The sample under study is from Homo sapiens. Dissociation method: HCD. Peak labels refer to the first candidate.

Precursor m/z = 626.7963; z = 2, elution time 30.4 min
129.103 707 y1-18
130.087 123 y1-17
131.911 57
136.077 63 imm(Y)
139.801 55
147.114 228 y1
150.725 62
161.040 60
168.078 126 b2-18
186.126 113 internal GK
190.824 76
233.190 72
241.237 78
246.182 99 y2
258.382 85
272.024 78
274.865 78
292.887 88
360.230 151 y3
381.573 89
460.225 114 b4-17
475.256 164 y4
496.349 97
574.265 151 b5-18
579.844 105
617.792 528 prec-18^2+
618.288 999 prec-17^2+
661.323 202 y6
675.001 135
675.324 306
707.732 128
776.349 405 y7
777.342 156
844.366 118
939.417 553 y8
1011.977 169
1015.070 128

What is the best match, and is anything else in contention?
QGKYDADDNVK (99%)

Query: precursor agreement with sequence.
Against the calculated m/z of 626.7938, the error is +3.9 ppm.